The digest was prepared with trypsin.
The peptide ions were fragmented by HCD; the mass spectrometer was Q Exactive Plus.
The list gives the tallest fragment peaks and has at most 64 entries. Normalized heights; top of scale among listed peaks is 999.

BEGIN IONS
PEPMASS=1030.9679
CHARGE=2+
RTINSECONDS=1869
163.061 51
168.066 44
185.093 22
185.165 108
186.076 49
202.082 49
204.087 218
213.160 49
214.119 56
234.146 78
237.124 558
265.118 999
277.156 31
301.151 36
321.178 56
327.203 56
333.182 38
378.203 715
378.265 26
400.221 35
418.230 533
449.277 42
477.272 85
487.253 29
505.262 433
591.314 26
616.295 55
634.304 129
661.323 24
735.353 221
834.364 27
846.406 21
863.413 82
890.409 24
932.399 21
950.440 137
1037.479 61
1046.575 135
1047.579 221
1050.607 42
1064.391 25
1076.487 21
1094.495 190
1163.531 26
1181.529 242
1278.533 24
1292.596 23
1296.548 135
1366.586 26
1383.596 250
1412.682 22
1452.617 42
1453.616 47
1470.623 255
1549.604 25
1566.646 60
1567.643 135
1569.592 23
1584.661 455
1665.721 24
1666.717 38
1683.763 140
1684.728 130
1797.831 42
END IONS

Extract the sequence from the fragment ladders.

The uncharged mass of the precursor at m/z 1030.9679 (2+) is 2059.921 Da.

y series read C-terminus first; origin at water plus a proton (19.018):
y2 234.146: +215.128 = perhaps K + S (order unknown)
y3 321.178: +87.032 = S
y4 418.230: +97.052 = P
y5 505.262: +87.032 = S
y6 634.304: +129.042 = E
y7 735.353: +101.049 = T
y8 863.413: +128.060 = Q
y9 950.440: +87.027 = S
y10 1037.479: +87.039 = S
y11 1094.495: +57.016 = G
y12 1181.529: +87.034 = S
y13 1296.548: +115.019 = D
y14 1383.596: +87.048 = S
y15 1470.623: +87.027 = S
y16 1584.661: +114.038 = N
Whole peptide (MH+) minus the last y ion: 476.27 = an open gap

b series, read from the N-terminus, starting from a proton (1.007):
b2 265.118: +264.111 = perhaps T + Y (order unknown)
b3 378.203: +113.085 = L/I
b4 477.272: +99.069 = V
b5 591.314: +114.042 = N

Combined: <gap 264.111>LVNSSDSGSSQTESPS<gap 215.128>. These steps give only the mass of each gap. Each L may be isoleucine.

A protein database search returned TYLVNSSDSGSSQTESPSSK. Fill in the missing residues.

TY weighs 264.111, for the gap of 264.111.
SK weighs 215.127, for the gap of 215.128.
Calculated mass 2059.918 Da; observed 2059.921 Da.

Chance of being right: 0.99
Peak annotations:
ion	m/z
internal SP	185.093
internal LV-CO	185.165
internal NS	202.082
internal LV	213.160
internal VN	214.119
y2	234.146
a2	237.124
b2	265.118
internal YL	277.156
internal VNS	301.151
y3	321.178
internal LVN	327.203
b3	378.203
y4-H2O	400.221
y4	418.230
a4	449.277
b4	477.272
y5-H2O	487.253
y5	505.262
b5	591.314
y6-H2O	616.295
y6	634.304
b6-NH3	661.323
y7	735.353
y8	863.413
y9	950.440
y10	1037.479
y11-H2O	1076.487
y11	1094.495
y12-H2O	1163.531
y12	1181.529
y13-H2O	1278.533
y13	1296.548
y14	1383.596
y15-H2O	1452.617
y15-H2O+i	1453.616
y15	1470.623
y16-H2O	1566.646
y16-NH3	1567.643
y16	1584.661
y17-H2O	1665.721
y17-NH3	1666.717